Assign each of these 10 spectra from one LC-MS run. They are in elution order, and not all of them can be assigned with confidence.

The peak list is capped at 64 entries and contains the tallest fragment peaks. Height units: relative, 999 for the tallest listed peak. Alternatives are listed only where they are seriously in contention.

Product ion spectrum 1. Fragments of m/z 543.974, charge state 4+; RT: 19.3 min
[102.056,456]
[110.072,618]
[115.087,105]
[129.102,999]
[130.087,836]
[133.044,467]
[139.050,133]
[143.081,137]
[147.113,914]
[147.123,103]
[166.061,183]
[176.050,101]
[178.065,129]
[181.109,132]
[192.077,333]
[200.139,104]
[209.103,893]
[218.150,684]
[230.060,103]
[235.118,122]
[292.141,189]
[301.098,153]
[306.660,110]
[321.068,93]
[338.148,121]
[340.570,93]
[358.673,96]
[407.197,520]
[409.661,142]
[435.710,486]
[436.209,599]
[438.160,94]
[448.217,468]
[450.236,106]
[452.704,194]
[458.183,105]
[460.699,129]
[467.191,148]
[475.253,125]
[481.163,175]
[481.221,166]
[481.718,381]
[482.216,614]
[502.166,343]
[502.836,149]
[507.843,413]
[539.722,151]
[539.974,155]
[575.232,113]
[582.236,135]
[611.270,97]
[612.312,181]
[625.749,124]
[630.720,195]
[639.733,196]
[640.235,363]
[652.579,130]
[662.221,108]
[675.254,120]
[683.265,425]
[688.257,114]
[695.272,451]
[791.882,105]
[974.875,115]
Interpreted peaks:
y1: 147.113
y2: 218.150
y4: 475.253
y5: 612.312
y5++: 306.660
y8++: 448.217
y10++: 575.232
y11++: 625.749
y12++: 683.265
b2: 209.103
b3: 338.148
b6: 695.272
b11++: 639.733
b12++: 688.257
b17+++: 652.579
y1-H2O: 129.102
y1-NH3: 130.087
y2-H2O: 200.139
b11-H2O++: 630.720
a2: 181.109
p-NH3++++: 539.722
E immonium: 102.056
H immonium: 110.072
p-NH3++++ 13C: 539.974
Interpretation: AHENENIDTSEPGEHQEAK with a calcium ion in place of two protons (+37.947 Da); the site is not settled, probability 90%

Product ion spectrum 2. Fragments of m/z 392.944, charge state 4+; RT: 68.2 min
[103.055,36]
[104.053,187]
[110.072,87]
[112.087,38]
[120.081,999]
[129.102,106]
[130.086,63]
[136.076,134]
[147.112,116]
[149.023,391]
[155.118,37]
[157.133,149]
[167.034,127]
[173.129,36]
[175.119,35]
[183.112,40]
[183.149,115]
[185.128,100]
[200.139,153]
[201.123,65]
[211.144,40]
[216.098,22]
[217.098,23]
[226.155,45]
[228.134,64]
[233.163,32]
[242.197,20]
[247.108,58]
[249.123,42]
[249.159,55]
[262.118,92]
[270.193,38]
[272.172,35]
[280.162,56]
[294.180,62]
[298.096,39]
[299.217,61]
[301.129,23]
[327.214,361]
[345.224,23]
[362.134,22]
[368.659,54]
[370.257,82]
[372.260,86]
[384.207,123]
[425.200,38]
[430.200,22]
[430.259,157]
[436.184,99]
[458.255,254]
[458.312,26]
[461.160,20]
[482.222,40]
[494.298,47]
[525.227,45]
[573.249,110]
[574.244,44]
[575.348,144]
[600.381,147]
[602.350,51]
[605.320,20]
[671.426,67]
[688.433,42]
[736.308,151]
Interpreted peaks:
y1: 147.112
y3: 436.184
y4: 573.249
y5: 736.308
y5++: 368.659
y6++: 425.200
y7++: 482.222
b2: 270.193
b3: 327.214
b4: 458.255
b5: 605.320
y1-H2O: 129.102
y1-NH3: 130.086
a2: 242.197
a3: 299.217
a4: 430.259
int(NI-CO): 200.139
int(NI): 228.134
int(FN): 262.118
int(HC[Carbamidomethyl]): 298.096
int(YH): 301.129
int(YHC[Carbamidomethyl]): 461.160
int(IYHC[Carbamidomethyl]): 574.244
M immonium: 104.053
H immonium: 110.072
R-NH3 immonium: 112.087
F immonium: 120.081
Y immonium: 136.076
Interpretation: RLGMFNIYHC[Carbamidomethyl]EK picked at isotope +1, probability 99%
Molecular formula: C69H106N20O18S2
Intensity explained: 59%
Order taken from the database: R1-L2, C10-E11

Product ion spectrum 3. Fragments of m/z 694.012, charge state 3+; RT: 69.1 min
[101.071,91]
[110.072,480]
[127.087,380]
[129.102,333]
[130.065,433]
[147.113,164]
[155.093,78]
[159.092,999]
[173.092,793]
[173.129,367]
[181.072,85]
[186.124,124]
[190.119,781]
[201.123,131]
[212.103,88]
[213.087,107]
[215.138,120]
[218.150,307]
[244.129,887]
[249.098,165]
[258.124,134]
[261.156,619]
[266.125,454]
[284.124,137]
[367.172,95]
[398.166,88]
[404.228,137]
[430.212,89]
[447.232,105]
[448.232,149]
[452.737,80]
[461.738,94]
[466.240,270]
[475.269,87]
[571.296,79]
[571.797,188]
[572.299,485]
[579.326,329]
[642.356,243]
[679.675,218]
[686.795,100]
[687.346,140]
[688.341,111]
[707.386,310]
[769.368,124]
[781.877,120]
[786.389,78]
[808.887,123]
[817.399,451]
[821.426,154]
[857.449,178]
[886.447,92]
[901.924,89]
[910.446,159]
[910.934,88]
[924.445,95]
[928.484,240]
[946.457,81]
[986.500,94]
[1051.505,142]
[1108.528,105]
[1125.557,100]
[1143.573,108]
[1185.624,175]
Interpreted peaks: none
Interpretation: unknown

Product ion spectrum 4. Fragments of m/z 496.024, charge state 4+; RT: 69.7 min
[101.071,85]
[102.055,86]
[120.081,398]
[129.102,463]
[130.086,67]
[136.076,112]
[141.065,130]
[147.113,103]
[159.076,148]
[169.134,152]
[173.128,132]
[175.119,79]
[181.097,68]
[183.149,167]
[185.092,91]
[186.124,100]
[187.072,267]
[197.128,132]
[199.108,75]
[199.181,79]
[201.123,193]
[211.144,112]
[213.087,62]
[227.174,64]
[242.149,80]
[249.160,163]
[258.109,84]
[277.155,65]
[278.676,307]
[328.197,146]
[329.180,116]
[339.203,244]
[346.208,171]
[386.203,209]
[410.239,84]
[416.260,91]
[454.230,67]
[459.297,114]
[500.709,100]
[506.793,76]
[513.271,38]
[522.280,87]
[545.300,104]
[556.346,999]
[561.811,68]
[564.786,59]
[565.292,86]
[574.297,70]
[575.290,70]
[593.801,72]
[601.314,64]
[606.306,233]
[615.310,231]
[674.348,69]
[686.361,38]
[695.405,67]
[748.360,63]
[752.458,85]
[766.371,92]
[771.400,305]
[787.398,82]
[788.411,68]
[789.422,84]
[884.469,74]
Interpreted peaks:
y1: 147.113
y3: 346.208
y4: 459.297
y5: 556.346
y5++: 278.676
y7: 752.458
b2: 187.072
b3: 258.109
b11++: 564.786
b12++: 615.310
y1-H2O: 129.102
y1-NH3: 130.086
y2-NH3: 201.123
y3-H2O: 328.197
y3-NH3: 329.180
b8-NH3: 766.371
b12-H2O++: 606.306
a2: 159.076
int(PV-CO): 169.134
int(PT-H2O): 181.097
int(PI-CO): 183.149
int(DP-CO): 185.092
int(GK): 186.124
int(PV): 197.128
int(PT): 199.108
int(PI): 211.144
int(DP): 213.087
int(IQ): 242.149
int(PIQ): 339.203
int(PIQA): 410.239
Q immonium: 101.071
F immonium: 120.081
Interpretation: AN[Deamidated]AGKPKDPTFTPVPIQAK, probability 90%
Molecular formula: C90H145N23O27
Intensity explained: 66%
Order taken from the database: A1-N2, G4-F11, P13-V14, Q17-A18

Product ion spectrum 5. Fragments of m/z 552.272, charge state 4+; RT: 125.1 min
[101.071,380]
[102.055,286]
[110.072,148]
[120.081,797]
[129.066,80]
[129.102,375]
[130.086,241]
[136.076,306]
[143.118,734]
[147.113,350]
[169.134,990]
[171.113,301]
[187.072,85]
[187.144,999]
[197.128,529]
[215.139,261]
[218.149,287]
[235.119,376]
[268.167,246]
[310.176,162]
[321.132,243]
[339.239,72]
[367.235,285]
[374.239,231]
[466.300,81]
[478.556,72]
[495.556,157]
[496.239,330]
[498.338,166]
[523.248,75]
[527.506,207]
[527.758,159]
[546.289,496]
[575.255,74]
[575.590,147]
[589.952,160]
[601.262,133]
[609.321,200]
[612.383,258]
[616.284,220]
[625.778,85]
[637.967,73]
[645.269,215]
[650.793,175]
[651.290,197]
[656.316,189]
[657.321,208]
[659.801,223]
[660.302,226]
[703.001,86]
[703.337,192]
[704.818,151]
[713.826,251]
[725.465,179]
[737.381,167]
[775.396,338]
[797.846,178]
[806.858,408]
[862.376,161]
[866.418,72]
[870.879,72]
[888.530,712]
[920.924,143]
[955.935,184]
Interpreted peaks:
y1: 147.113
y2: 218.149
y4: 374.239
y6: 546.289
y8: 775.396
y14++: 713.826
y16++: 806.858
y17++: 870.879
y19++: 955.935
y21++++: 527.506
b2: 197.128
b4: 367.235
b5: 466.300
y1-H2O: 129.102
y1-NH3: 130.086
y7-NH3: 657.321
y14-H2O++: 704.818
y16-H2O++: 797.846
y17-NH3++: 862.376
a2: 169.134
a4: 339.239
int(PVA): 268.167
Q immonium: 101.071
E immonium: 102.055
y21++++ 13C: 527.758
Interpretation: VPVAVQGEDAVQSLTQGDGVAK + a calcium ion in place of two protons (+37.947 Da) (site open), probability 90%

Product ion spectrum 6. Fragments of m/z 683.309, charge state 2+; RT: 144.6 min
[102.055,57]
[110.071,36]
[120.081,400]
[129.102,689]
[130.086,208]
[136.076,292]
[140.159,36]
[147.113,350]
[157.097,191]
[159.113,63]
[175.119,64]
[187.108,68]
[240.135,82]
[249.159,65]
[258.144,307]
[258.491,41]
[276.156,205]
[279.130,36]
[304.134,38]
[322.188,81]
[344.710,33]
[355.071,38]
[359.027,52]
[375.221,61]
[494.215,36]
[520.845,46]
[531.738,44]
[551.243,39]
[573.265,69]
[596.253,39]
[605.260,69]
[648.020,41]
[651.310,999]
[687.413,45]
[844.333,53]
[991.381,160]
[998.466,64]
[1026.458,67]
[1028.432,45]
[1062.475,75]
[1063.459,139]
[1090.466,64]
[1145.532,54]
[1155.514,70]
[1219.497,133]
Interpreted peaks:
y1: 147.113
y2: 276.156
y3: 375.221
y9: 1062.475
y9++: 531.738
y10++: 605.260
b2: 157.097
b3: 304.134
b8: 844.333
b9: 991.381
b10: 1090.466
b11: 1219.497
y1-NH3: 130.086
y2-H2O: 258.144
y10-CH4SO++: 573.265
y10-H2O++: 596.253
b3-CH4SO: 240.135
b10-CH4SO: 1026.458
a2: 129.102
p-CH4SO++: 651.310
E immonium: 102.055
F immonium: 120.081
Interpretation: GVM[Oxidation]DNFAAFVEK with a sodium ion in place of a proton (+21.982 Da) (unlocalised), probability 90%

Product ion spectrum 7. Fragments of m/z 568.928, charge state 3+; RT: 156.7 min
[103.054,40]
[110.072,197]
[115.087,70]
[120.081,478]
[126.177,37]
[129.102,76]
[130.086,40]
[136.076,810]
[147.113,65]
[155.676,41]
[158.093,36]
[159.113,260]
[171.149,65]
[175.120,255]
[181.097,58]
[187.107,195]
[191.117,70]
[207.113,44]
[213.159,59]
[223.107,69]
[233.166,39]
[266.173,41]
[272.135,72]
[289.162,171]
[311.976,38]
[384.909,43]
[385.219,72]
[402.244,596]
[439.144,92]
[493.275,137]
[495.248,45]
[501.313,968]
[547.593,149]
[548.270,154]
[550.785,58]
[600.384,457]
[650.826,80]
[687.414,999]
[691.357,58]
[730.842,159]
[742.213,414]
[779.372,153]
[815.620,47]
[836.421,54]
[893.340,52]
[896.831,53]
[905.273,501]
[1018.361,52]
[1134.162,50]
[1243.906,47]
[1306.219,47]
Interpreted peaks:
y1: 175.120
y2: 289.162
y3: 402.244
y4: 501.313
y5: 600.384
y6: 687.414
y9++: 550.785
y11++: 650.826
y12++: 730.842
y13++: 779.372
b6: 742.213
b7: 905.273
b8: 1018.361
y1-NH3: 158.093
y2-NH3: 272.135
y3-NH3: 385.219
b2-CH4SO: 181.097
p-CH4SO+++: 547.593
int(SV-CO): 159.113
int(SV): 187.107
int(VL): 213.159
Y immonium: 136.076
Interpretation: M[Oxidation]PC[Carbamidomethyl]AEDYLSVVLNR and a sodium ion in place of a proton (+21.982 Da), position not fixed by the fragments, probability 85%; something unlisted, probability 15%

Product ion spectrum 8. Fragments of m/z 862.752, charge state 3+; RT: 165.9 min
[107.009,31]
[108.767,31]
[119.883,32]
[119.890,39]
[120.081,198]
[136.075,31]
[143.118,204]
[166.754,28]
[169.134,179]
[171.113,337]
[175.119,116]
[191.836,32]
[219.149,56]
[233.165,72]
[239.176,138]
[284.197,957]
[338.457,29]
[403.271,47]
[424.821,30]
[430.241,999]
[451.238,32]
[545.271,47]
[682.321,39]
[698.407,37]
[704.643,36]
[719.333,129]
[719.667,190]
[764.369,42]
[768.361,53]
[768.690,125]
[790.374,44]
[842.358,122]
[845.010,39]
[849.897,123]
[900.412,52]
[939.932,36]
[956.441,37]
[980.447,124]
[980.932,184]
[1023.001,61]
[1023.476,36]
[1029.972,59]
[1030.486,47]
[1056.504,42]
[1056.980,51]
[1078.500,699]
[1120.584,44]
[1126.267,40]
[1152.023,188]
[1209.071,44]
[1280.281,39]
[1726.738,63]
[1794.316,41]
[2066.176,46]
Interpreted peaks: none
Interpretation: no peptide assigned

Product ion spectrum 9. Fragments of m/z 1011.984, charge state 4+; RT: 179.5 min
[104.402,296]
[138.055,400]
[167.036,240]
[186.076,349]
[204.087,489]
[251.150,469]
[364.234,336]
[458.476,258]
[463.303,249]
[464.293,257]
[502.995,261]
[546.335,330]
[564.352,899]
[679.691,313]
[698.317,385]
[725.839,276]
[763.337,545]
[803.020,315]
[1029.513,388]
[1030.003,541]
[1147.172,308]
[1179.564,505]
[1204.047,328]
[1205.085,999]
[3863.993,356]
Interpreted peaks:
y17++: 1029.513
b2: 251.150
b3: 364.234
b4: 463.303
b5: 564.352
b5-H2O: 546.335
Interpretation: HLIVTPSGC[Carbamidomethyl]GEQNM[Oxidation]ITMTPTVIAVHYLDETEQWEK picked at isotope +1, probability 25%; HLIVTPSGC[Carbamidomethyl]GEQNMITM[Oxidation]TPTVIAVHYLDETEQWEK picked at isotope +1, probability 25%; something unlisted, probability 50%
These differ only in where the modification sits.

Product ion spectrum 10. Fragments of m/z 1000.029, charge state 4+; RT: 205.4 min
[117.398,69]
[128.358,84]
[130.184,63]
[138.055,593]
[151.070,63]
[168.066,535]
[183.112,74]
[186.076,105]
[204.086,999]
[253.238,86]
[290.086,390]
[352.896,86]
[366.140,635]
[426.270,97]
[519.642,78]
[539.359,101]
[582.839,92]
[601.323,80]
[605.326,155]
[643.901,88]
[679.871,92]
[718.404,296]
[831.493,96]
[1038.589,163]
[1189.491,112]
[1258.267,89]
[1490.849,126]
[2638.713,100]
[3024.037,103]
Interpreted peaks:
y5: 605.326
y6: 718.404
y7: 831.493
b5: 426.270
b6: 539.359
b15: 1490.849
Interpretation: ALAAVLLQALDRPASPPAPSGSQQGPAEEAAEALLTETVR picked at isotope +1, probability 45%; ALAAVLLQALDRPASPPAPSGSQQ[Deamidated]GPAEEAAEALLTETVR, probability 5%; ALAAVLLQALDRPASPPAPSGSQ[Deamidated]QGPAEEAAEALLTETVR, probability 5%; something unlisted, probability 45%
A deamidated peptide is hard to tell from a heavier isotope of the unmodified one.

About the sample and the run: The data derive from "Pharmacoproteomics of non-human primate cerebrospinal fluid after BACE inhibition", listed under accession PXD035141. Sampled organism(s): Macaca mulatta. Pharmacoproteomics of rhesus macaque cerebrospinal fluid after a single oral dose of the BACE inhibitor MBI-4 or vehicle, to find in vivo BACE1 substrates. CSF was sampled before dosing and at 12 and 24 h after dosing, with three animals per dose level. Sample conditions: material: cerebrospinal fluid. Digestion of the proteins employed trypsin. Which instrument and fragmentation? Q Exactive and HCD.